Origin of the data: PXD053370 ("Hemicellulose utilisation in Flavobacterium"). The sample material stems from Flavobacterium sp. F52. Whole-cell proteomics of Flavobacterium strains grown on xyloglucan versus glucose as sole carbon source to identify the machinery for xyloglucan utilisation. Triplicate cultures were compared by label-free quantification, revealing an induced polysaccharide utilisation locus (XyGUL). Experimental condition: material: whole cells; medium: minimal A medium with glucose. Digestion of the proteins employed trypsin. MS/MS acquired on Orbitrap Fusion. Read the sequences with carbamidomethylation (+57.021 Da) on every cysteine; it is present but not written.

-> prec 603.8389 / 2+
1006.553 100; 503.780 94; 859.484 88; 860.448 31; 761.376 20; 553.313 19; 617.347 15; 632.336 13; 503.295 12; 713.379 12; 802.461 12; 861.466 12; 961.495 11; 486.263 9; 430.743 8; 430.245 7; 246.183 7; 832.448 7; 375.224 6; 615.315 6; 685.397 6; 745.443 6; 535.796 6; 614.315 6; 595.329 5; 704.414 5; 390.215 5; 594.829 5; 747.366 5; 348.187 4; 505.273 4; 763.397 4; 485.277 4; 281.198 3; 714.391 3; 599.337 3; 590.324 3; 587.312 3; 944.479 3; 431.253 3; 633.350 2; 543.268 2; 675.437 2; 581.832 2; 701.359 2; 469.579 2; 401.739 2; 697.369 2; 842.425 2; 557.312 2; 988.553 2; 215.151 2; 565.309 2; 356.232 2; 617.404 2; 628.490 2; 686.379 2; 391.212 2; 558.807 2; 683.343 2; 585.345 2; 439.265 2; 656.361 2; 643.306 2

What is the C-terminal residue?
K, lysine.

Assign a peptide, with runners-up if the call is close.
TVFGGKIEEVK
Probability correct: 0.99
Alternatives: none

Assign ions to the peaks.
y2 = 246.183, b3 = 348.187, y3 = 375.224, int(FGGK) = 390.215, y7²⁺ = 401.739, y8²⁺ = 430.245, y8²⁺ 13C = 430.743, y9²⁺ = 503.780, y10²⁺ = 553.313, b6 = 590.324, parent-H2O²⁺ = 594.829, parent-NH3²⁺ = 595.329, y5-H2O = 599.337, y5 = 617.347, b7-H2O = 685.397, b7-NH3 = 686.379, y6 = 745.443, y7 = 802.461, b8 = 832.448, y8 = 859.484, b9-NH3 = 944.479, b9 = 961.495, y9-H2O = 988.553, y9 = 1006.553